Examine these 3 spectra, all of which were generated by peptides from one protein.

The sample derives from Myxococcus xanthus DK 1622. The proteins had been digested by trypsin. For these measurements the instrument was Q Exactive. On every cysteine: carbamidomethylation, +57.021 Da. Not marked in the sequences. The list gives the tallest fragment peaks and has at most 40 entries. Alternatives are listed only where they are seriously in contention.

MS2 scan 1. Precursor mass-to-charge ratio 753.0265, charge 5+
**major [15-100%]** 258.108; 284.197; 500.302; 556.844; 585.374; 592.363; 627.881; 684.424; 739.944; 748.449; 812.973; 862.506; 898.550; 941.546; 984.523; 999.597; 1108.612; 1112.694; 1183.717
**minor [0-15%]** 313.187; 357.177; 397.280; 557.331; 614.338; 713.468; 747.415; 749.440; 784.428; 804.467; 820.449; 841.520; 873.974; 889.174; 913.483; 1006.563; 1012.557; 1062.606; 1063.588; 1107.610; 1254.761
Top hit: IVVNMGLGEALANNKILESAVEQLAAITGQKPIVTR (prob. 99%)
Interpreted peaks:
- 258.108: internal-EQ
- 313.187: internal-VVN
- 357.177: internal-VEQ
- 500.302: y9++
- 556.844: y10++
- 585.374: y5
- 592.363: y11++
- 614.338: b6
- 627.881: y12++
- 684.424: y13++
- 713.468: y6
- 739.944: y14-NH3++
- 748.449: y14++
- 804.467: y15-NH3++
- 812.973: y15++
- 841.520: y7
- 862.506: y16++
- 898.550: y8
- 913.483: b9
- 941.546: y18++
- 984.523: b10
- 999.597: y9
- 1062.606: y20++
- 1183.717: y11
- 1254.761: y12

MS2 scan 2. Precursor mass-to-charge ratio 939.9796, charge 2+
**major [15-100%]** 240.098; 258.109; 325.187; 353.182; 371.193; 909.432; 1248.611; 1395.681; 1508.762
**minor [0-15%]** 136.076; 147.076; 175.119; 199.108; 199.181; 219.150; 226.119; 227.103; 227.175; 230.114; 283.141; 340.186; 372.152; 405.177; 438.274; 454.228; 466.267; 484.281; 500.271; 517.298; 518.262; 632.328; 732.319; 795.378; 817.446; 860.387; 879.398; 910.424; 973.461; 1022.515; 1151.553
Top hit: EQIIFPEINYDQIEK (prob. 99%)
Interpreted peaks:
- 136.076: imm(Y)
- 199.108: internal-PE-CO
- 199.181: internal-II-CO
- 227.103: internal-PE
- 227.175: internal-II
- 230.114: a2
- 240.098: b2-H2O
- 258.109: b2
- 340.186: internal-PEI
- 353.182: b3-H2O
- 371.193: b3
- 454.228: internal-PEIN
- 466.267: b4-H2O
- 484.281: b4
- 500.271: y4-NH3
- 517.298: y4
- 632.328: y5
- 732.319: internal-PEINYD
- 909.432: y7
- 1022.515: y8
- 1151.553: y9
- 1248.611: y10
- 1395.681: y11
- 1508.762: y12

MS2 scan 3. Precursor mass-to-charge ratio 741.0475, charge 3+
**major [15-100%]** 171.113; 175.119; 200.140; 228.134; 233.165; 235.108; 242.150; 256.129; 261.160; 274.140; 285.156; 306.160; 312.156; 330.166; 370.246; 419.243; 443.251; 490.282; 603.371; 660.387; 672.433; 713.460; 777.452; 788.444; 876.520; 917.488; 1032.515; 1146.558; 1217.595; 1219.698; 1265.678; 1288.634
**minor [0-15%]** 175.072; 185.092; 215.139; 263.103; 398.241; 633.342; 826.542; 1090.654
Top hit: GLNISFVTTAANDEQGLALMR (prob. 99%)
Interpreted peaks:
- 171.113: b2
- 175.119: y1
- 200.140: internal-LN-CO
- 228.134: internal-LN
- 235.108: internal-SF
- 242.150: internal-GLA
- 256.129: internal-TTA-H2O
- 274.140: internal-TTA
- 285.156: b3
- 306.160: y2
- 370.246: a4
- 398.241: b4
- 419.243: y3
- 490.282: y4
- 603.371: y5
- 660.387: y6
- 788.444: y7
- 917.488: y8
- 1032.515: y9
- 1146.558: y10
- 1217.595: y11
- 1288.634: y12

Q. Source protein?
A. Large ribosomal subunit protein uL5 (rplE, Q1D763).

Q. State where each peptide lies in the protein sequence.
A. IVVNMGLGEALANNKILESAVEQLAAITGQKPIVTR (29-64), EQIIFPEINYDQIEK (129-143), GLNISFVTTAANDEQGLALMR (146-166).

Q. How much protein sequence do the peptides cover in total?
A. They account for 72 of the protein's 174 residues (41%).